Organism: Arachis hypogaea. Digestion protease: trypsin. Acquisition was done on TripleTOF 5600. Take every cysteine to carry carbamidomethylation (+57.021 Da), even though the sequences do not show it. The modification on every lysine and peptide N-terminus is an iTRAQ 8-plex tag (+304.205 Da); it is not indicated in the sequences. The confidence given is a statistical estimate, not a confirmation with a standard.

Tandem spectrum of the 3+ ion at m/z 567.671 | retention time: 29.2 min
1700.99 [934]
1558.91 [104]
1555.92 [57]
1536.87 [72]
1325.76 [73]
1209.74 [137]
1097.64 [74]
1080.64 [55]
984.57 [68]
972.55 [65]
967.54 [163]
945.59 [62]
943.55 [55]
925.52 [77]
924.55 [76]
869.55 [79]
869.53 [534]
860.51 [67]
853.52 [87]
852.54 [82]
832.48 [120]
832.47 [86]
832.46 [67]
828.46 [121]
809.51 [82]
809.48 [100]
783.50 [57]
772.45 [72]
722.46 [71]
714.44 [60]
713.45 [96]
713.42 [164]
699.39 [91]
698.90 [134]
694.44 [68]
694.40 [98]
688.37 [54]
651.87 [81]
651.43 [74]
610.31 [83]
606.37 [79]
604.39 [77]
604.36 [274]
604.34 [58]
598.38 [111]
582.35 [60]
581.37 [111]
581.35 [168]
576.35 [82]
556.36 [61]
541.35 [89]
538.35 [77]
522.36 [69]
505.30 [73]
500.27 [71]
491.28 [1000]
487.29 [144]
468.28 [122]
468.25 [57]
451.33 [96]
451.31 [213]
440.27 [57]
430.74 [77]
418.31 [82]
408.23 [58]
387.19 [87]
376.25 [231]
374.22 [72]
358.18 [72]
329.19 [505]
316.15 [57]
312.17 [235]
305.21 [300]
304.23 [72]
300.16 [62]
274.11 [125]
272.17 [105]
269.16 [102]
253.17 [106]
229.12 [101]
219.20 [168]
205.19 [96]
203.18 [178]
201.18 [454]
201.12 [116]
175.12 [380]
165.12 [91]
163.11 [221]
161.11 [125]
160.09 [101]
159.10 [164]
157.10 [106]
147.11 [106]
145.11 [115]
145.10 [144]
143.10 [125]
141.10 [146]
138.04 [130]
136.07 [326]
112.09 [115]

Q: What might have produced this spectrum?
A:
1) ADILDSALLRPGR (0.99)

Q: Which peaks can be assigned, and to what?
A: {"y1": 175.12, "y3": 329.19, "y5": 598.38, "y8": 869.53, "y9": 984.57, "y10": 1097.64, "y12": 1325.76, "b1": 376.25, "b2": 491.28, "b3": 604.36, "b5": 832.47, "y3-NH3": 312.17, "y5-NH3": 581.35, "y6-NH3": 694.44, "y9-NH3": 967.54, "b7-H2O": 972.55, "int. LDS": 316.15, "imm. R-NH3": 112.09}